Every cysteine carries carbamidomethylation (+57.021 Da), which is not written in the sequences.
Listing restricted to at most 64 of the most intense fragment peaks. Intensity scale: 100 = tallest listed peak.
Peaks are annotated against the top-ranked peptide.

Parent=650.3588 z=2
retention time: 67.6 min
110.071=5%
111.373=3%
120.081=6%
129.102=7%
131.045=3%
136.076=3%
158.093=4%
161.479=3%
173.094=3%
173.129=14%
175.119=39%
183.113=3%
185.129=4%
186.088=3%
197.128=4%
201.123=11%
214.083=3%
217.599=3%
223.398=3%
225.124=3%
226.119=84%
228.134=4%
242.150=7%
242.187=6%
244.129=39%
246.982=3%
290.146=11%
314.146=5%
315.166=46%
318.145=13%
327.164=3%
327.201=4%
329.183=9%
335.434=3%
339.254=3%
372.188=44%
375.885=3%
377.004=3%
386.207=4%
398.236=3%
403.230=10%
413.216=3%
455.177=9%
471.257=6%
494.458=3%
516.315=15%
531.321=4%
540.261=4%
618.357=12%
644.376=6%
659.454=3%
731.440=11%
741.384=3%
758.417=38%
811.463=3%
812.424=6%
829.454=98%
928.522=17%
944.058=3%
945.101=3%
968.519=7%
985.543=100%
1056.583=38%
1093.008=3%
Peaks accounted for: 175.12 y1 | 290.15 y2 | 403.23 y3 | 516.32 y4 | 644.38 y5 | 758.42 y6 | 829.45 y7 | 928.52 y8 | 985.54 y9 | 1056.58 y10 | 131.05 b1 | 244.13 b2 | 315.17 b3 | 372.19 b4 | 471.26 b5 | 158.09 y1-NH3 | 386.21 y3-NH3 | 741.38 y6-NH3 | 812.42 y7-NH3 | 968.52 y9-NH3 | 226.12 b2-H2O | 185.13 internal LA | 186.09 internal AN | 228.13 internal AGV | 242.15 internal QL | 314.15 internal ANQ | 413.22 internal VANQ
Call: [Carbamyl]-SLAGVANQLLDR (almost certain, 99%)
Modifications: carbamylation on the N-terminus | Molecular formula: C54H94N18O19 | Precursor error: +6.8 ppm | Intensity explained: 78% | Stretches of unproven order: none

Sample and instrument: Sample: Homo sapiens. Sample conditions: clinical group: histologically normal; time: adult; material: lung; extract: basic reversed-phase peptide fractionation; method: basic reversed-phase fractionation, LTQ Orbitrap Velos; fraction: 16. Dissociation method: HCD.